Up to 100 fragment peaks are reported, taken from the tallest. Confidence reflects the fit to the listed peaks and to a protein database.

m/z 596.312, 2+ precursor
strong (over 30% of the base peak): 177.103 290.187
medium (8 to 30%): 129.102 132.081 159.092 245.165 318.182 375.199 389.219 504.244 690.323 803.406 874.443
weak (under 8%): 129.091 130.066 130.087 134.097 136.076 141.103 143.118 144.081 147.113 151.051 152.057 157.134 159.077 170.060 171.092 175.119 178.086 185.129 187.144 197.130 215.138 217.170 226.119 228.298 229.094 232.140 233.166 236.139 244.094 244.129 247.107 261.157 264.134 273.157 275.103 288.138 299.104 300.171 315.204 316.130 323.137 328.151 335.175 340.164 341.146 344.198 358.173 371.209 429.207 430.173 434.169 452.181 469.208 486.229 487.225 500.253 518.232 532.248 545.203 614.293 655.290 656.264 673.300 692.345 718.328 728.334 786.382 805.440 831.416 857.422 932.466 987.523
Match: (+57.02)-FIALWENNK (prob. 0.85)
Calculated monoisotopic mass: 1190.6084 Da; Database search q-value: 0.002; Neutral mass: 1190.609 Da; Order taken from the database: none
What each peak is:
147.113 → y1+
261.157 → y2+
375.199 → y3+
504.244 → y4+
690.323 → y5+
803.406 → y6+
874.443 → y7+
987.523 → y8+
318.182 → b2+
389.219 → b3+
129.102 → y1-H2O+
130.087 → y1-NH3+
244.129 → y2-NH3+
358.173 → y3-NH3+
486.229 → y4-H2O+
673.300 → y5-NH3+
786.382 → y6-NH3+
857.422 → y7-NH3+
300.171 → b2-H2O+
371.209 → b3-H2O+
177.103 → a1+
290.187 → a2+
157.134 → int(IA-CO)
185.129 → int(IA)
229.094 → int(NN)
244.094 → int(EN)
288.138 → int(WE-CO)
316.130 → int(WE)
430.173 → int(WEN)
500.253 → int(ALWE)
159.092 → imm. W

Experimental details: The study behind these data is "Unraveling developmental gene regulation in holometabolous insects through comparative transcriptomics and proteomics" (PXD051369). The origin of the sample is Bombyx mori. The sample: material: whole animal; time: pupa, day 3 post-pupation; stage: pupa. For digestion, trypsin was used. Spectra were recorded on Orbitrap Exploris 480 using HCD fragmentation.